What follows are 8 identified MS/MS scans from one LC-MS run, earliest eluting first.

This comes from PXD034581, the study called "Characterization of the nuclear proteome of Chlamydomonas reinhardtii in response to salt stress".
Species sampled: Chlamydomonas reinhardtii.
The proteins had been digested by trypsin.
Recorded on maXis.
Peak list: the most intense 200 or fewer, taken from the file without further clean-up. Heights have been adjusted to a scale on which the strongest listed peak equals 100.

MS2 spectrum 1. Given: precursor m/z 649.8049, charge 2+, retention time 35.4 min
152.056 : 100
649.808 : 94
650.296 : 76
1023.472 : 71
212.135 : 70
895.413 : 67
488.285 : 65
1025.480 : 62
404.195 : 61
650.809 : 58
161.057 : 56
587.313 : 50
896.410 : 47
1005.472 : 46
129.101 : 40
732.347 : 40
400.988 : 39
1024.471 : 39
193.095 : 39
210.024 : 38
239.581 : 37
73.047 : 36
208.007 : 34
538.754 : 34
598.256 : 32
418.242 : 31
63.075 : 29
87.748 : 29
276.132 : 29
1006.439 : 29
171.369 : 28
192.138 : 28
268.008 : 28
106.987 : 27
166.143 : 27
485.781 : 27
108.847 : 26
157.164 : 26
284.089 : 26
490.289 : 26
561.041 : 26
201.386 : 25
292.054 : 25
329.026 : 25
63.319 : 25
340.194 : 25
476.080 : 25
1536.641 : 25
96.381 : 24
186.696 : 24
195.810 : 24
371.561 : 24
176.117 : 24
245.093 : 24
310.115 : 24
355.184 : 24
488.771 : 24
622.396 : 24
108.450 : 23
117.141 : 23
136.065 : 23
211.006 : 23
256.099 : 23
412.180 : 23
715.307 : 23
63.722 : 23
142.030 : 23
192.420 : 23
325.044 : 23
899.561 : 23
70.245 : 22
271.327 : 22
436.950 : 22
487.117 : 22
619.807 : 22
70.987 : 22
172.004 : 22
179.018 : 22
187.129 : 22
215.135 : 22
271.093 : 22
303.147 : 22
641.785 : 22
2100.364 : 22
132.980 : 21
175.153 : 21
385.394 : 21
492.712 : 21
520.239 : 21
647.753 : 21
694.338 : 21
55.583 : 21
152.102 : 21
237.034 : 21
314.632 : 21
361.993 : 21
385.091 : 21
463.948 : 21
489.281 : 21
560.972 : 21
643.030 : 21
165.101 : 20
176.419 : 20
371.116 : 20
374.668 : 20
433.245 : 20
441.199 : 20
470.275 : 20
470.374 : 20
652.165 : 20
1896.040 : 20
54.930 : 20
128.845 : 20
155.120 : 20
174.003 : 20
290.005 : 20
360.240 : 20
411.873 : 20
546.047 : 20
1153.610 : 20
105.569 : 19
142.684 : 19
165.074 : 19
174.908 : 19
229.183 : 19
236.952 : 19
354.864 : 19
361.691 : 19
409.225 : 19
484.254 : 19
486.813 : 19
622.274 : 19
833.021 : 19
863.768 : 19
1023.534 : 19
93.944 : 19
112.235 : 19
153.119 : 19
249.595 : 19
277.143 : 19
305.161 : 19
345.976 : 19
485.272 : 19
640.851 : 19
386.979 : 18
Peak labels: b2 276.13, b3-CH4SO 340.19, b3 404.20, y4-H2O 470.28, y4 488.29, prec++ 649.81, y6 732.35, y7 895.41, y7 isotope 896.41, y8-H2O 1005.47, y8-NH3 1006.44, y8 1023.47, y8 isotope 1024.47
Best match: M(ox)KQYEDELAR (probable)

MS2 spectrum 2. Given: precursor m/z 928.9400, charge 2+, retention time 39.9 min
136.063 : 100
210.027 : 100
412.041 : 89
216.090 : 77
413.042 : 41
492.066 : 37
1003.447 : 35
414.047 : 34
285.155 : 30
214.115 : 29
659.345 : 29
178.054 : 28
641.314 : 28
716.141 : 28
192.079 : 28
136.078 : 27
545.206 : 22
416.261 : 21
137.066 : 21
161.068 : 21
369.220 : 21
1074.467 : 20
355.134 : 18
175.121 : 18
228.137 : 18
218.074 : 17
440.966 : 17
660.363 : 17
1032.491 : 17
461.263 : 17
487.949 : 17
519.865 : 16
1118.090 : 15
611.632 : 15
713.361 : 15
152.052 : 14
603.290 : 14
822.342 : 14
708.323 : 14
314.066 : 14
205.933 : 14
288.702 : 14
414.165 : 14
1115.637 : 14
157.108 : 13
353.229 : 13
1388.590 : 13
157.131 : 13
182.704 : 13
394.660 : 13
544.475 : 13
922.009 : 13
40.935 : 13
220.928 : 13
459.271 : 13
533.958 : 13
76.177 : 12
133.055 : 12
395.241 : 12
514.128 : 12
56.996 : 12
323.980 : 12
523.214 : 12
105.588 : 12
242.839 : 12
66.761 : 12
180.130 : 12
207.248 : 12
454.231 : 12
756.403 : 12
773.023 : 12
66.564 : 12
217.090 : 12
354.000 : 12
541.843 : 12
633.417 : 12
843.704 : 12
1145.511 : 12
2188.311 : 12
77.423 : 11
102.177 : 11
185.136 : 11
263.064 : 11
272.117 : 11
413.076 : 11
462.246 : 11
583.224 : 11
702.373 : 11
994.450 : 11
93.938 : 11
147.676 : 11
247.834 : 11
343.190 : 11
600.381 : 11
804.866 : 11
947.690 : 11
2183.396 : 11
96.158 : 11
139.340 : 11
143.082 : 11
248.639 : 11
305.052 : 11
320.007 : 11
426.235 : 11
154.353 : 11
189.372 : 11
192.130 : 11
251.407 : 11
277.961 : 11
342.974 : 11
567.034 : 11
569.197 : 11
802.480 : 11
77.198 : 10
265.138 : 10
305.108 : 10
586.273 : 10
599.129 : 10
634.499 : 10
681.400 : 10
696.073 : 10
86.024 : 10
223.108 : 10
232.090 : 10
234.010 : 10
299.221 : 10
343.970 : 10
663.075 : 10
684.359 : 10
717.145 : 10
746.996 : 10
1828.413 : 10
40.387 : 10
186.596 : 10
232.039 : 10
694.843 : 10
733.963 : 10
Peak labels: y1-H2O 157.11, a2 157.13, y1 175.12, y5 459.27, b8 641.31, y7 659.35, y11 1003.45, y12 1074.47, y13 1145.51, y16 1388.59
Best match: LAAAAADGAAAGDGDAEAAAAR (probable)

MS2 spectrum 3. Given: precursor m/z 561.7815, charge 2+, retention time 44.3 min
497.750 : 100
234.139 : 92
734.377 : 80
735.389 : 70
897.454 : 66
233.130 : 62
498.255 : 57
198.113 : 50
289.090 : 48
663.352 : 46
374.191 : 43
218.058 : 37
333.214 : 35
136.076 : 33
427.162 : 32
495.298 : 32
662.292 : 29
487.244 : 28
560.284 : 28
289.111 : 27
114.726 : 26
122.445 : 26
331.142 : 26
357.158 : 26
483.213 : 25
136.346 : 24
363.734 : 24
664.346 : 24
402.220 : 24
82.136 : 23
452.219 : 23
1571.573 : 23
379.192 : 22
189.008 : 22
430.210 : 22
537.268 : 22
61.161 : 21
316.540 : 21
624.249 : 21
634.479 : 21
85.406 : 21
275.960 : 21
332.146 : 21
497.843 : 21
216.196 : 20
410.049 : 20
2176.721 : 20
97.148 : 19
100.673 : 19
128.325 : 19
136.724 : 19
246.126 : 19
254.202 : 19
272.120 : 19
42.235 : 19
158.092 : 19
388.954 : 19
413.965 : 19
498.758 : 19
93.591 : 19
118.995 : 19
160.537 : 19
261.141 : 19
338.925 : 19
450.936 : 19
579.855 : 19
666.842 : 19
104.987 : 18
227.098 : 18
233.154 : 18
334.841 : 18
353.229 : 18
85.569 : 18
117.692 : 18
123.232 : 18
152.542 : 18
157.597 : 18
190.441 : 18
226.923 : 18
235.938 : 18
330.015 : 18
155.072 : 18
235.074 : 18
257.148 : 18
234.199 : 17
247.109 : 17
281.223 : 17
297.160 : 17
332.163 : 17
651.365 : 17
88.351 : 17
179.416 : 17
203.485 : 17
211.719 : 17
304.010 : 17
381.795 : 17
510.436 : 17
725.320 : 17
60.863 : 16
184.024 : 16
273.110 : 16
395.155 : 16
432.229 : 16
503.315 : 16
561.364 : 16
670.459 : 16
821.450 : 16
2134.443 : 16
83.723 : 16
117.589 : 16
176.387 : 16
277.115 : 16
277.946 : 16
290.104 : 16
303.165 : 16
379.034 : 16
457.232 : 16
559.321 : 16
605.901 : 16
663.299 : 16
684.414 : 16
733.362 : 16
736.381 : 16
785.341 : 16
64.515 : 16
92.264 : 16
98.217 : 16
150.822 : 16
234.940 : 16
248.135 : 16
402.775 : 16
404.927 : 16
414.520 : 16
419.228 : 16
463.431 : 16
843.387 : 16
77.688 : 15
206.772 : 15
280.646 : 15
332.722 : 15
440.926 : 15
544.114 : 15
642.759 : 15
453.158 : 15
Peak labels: immonium Y 136.08, y3 333.21, y9++ 497.75, y9++ isotope 498.26, y9++ 2nd isotope 498.76, y5 503.32, y6 663.35, y7 734.38, y8 897.45
Best match: GAPYAC(cam)GLVSK (secure)

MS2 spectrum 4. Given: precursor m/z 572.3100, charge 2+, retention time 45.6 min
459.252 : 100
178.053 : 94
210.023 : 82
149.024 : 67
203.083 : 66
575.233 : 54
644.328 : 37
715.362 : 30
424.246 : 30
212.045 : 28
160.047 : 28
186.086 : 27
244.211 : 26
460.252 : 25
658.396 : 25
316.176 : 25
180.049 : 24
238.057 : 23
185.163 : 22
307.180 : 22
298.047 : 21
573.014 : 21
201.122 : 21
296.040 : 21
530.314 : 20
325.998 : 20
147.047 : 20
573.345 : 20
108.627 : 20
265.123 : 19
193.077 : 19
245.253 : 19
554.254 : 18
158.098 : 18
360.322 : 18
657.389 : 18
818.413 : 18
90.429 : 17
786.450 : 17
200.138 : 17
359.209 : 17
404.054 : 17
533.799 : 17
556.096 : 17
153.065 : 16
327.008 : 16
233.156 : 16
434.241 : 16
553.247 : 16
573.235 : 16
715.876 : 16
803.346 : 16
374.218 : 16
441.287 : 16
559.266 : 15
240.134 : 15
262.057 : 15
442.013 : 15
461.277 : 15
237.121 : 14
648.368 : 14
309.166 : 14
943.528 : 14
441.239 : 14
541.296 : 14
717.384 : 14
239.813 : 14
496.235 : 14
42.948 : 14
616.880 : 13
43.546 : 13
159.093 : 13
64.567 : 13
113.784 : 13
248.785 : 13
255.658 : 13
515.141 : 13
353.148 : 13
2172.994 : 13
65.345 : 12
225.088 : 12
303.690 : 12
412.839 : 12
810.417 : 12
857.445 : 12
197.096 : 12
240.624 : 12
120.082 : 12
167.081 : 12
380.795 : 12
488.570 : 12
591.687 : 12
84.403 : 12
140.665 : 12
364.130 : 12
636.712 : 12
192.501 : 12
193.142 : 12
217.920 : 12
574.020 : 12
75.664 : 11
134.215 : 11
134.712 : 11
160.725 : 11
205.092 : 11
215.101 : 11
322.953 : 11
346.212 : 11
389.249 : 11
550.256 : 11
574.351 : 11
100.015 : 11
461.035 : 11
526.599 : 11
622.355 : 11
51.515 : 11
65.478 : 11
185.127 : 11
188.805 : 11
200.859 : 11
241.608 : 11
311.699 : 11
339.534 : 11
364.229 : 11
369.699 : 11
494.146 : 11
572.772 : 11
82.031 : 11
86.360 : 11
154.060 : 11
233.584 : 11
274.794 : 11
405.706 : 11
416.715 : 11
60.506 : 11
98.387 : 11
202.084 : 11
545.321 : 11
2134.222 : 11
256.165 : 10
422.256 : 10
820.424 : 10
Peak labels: b2 203.08, y5-H2O 441.24, y5 459.25, y5 isotope 460.25, y7 644.33, y8 715.36
Best match: AMLLAGQPGTGK (probable)

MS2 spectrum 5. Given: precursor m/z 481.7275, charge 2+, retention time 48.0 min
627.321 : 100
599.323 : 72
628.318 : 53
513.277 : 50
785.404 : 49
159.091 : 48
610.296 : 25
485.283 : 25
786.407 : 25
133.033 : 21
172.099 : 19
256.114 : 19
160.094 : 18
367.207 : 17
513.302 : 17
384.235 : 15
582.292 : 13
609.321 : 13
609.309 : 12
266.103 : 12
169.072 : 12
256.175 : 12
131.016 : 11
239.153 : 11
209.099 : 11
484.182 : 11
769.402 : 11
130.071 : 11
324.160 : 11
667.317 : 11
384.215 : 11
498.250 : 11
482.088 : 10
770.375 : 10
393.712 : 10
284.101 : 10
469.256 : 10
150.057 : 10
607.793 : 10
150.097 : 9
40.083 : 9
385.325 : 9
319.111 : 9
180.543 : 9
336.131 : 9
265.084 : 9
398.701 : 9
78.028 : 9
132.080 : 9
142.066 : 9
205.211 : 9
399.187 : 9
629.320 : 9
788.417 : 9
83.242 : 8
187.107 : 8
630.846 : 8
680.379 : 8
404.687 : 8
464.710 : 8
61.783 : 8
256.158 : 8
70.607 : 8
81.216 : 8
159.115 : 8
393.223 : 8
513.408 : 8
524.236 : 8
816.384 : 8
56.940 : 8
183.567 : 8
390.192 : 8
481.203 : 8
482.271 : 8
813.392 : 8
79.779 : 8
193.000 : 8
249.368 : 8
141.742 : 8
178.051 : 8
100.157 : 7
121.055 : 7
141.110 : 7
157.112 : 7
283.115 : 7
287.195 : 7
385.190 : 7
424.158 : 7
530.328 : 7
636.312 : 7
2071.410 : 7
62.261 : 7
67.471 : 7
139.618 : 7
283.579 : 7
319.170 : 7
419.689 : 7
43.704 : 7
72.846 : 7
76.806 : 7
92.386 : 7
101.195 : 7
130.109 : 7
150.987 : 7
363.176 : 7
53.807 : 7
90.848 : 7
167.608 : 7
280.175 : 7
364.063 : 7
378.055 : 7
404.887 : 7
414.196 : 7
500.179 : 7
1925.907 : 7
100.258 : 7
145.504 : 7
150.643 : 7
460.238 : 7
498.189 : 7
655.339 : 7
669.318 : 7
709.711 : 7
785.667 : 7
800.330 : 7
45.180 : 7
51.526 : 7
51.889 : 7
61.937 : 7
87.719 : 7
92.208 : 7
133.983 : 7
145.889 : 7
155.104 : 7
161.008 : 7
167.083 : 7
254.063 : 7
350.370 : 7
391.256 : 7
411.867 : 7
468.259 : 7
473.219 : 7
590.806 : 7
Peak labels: y1 150.06, immonium W 159.09, b2-NH3 239.15, b2 256.18, y2 336.13, b4-NH3 367.21, b4 384.24, prec-NH3++ 473.22, a5 485.28, b5 513.28, a6 599.32, b6-H2O 609.31, b6-NH3 610.30, b6 627.32, b6 isotope 628.32, b6 2nd isotope 629.32, a7 785.40, a7 isotope 786.41, b7 813.39
Best match: RVAGENWM (secure)

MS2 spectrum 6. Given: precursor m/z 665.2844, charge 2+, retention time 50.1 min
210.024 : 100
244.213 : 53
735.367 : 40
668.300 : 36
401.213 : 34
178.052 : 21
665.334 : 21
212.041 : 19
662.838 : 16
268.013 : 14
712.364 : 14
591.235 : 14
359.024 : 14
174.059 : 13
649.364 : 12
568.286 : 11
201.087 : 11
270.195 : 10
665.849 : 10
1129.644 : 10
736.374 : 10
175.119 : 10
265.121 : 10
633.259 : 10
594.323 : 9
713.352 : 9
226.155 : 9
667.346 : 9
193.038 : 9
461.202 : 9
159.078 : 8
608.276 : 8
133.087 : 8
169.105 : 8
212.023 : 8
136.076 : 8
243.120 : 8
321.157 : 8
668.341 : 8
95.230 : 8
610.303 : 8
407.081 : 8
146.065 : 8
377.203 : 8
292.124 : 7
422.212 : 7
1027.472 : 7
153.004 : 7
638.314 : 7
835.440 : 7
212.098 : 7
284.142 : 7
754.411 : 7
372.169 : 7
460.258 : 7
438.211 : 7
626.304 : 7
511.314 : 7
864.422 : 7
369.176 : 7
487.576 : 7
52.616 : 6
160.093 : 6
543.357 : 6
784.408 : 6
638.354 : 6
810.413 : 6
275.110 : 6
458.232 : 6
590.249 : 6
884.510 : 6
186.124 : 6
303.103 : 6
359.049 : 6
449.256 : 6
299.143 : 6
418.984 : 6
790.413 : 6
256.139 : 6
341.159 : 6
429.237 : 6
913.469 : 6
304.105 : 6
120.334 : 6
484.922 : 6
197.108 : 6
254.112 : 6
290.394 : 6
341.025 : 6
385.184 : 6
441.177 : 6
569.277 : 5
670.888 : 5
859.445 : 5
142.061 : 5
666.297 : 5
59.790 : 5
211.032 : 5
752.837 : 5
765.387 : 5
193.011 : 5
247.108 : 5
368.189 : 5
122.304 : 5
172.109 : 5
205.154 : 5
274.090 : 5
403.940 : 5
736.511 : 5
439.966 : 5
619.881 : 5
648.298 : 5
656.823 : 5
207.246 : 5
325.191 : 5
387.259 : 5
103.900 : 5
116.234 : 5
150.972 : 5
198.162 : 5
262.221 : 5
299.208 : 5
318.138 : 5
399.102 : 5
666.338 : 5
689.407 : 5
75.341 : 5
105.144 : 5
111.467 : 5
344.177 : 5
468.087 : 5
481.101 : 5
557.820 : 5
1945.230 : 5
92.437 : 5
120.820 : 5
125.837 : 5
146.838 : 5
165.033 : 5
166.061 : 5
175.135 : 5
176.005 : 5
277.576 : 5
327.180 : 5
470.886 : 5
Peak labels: immonium Y 136.08, a1 146.07, b1 174.06, a2 275.11, b2 303.10, y6++ 368.19, y5 638.31, y6 735.37, y6 isotope 736.37, y7 864.42, y8 1027.47
Best match: (ac)-MEYEPAEYQK (probable)

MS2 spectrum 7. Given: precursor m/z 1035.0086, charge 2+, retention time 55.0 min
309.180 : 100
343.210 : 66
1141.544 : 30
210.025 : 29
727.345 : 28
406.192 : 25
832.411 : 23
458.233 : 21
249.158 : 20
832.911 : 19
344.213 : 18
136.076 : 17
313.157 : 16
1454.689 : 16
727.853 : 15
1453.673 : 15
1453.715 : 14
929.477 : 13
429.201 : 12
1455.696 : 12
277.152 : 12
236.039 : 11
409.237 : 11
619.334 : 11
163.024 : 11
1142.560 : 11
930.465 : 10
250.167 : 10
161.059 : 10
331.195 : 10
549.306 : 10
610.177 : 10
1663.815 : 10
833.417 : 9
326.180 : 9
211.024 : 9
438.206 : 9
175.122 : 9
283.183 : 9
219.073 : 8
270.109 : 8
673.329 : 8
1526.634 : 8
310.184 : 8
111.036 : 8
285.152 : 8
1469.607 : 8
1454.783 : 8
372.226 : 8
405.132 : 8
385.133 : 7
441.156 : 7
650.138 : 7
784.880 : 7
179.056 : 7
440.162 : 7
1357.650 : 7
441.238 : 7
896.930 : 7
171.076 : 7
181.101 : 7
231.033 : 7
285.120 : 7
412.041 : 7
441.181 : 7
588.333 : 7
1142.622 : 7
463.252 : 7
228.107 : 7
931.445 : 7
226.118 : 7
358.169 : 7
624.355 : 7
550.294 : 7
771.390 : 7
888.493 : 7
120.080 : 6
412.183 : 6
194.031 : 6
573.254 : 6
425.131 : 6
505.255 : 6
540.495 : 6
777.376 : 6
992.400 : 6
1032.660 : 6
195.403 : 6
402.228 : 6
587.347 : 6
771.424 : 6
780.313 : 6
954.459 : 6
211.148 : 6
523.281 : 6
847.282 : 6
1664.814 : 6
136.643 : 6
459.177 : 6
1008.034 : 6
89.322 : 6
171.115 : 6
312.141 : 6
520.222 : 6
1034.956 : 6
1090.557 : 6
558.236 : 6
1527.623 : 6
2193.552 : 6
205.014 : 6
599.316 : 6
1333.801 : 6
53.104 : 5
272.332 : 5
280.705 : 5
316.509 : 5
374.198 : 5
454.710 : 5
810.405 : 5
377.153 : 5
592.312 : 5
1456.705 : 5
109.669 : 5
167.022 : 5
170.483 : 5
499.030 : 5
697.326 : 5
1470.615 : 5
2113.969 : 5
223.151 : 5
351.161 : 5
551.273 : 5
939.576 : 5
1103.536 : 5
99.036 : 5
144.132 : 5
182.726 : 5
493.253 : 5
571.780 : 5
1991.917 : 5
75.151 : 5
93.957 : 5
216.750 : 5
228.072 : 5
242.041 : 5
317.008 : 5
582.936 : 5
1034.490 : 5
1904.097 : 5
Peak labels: immonium Y 136.08, y1 175.12, a2 249.16, b2 277.15, y3-NH3 326.18, y3 343.21, y3 isotope 344.21, b3 406.19, y4 458.23, int. PLPTN 523.28, y5 573.25, y14++ 727.35, y14++ isotope 727.85, y7 771.39, y16++ 832.41, y16++ isotope 832.91, y16++ 2nd isotope 833.42, y17++ 896.93, y9 929.48, y11 1141.54, y14 1453.67, y16 1663.82, y16 isotope 1664.81
Best match: YIEPLPTNPDGTVVDDPAR (secure)

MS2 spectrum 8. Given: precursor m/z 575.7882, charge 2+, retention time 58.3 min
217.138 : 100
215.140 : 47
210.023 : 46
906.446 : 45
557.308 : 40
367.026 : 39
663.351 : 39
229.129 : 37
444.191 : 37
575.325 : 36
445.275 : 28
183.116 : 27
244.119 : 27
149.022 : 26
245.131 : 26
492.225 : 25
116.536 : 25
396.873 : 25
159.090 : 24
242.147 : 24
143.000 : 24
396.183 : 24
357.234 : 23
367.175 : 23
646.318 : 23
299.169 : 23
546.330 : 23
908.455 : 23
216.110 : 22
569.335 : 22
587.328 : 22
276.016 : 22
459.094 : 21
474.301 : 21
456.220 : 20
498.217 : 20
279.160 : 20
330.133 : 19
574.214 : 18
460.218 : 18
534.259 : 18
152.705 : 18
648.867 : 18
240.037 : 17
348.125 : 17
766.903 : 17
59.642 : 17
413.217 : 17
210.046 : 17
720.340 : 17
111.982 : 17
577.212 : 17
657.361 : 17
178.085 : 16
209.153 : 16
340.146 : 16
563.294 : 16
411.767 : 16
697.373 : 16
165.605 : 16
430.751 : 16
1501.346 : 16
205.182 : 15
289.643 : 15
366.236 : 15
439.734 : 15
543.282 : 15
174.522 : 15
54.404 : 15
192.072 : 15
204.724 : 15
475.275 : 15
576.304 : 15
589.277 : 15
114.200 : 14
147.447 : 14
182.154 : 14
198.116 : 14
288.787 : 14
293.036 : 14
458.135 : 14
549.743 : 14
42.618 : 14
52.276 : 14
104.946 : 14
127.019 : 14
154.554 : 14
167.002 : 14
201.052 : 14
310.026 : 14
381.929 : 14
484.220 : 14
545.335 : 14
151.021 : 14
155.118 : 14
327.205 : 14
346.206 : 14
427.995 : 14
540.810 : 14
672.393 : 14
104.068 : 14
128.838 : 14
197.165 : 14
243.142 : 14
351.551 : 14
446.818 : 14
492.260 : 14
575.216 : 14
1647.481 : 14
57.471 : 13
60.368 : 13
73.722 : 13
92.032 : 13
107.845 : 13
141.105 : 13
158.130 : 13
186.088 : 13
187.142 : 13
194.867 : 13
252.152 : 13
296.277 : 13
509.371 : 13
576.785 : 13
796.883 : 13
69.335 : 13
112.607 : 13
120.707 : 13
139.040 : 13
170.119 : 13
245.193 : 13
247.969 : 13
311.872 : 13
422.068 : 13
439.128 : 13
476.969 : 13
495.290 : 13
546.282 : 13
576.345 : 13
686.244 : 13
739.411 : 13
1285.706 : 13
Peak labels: immonium W 159.09, a2 217.14, b2 245.13, y3 346.21, y4 445.28, y6-NH3 646.32, y6 663.35, y8 906.45
Best match: MIGWMSVAQK (probable)